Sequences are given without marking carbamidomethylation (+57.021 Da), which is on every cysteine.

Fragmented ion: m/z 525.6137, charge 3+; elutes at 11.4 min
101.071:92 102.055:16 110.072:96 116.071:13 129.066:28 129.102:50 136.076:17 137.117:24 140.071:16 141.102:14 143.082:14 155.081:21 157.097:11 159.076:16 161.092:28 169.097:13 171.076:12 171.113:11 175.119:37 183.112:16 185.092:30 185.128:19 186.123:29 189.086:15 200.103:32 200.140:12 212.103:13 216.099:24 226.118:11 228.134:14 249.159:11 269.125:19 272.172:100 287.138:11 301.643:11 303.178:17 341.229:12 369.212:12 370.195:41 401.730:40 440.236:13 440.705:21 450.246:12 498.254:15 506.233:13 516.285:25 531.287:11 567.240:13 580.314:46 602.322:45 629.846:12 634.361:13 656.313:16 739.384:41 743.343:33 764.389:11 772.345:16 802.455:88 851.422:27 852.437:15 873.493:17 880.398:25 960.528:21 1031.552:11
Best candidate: TSQVGAASAPAK(+8)ESPR(+10) (confidence 0.99)
PTMs: a heavy SILAC label on K12 and a heavy SILAC label on R16 | Formula: C52[13C]12H109N15[15N]6O24 | Share of listed intensity explained: 35% | Backbone bonds with an ion: 11 of 15 | Taxon: Homo sapiens | Stretches of unproven order: T1-S2, G5-A6, P10-A11, S14-P15
Annotated peaks:
- 101.07: immonium Q
- 102.06: immonium E
- 161.09: a2
- 171.08: b2-H2O
- 185.13: y1
- 189.09: b2
- 200.10: int GAA
- 228.13: int VGA
- 287.14: int GAAS
- 369.21: y3
- 401.73: y7++
- 450.25: int K(+8)ESP
- 498.25: y4
- 516.29: y10++
- 580.31: y12++
- 629.85: y13++
- 634.36: y5
- 802.46: y7
- 873.49: y8
- 960.53: y9
- 1031.55: y10

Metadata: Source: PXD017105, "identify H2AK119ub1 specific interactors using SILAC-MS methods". Sample: Homo sapiens. Recorded for this sample: strain: HEK293T; material: nuclear extract pull-down; extract: mononucleosome pull-down, in-gel digest; bait: H2AK119ub1 mononucleosome and unmodified H2A mononucleosome mixed. Peptides were generated by digestion with trypsin. The fragmentation method was HCD, and the measurements were made on Q Exactive.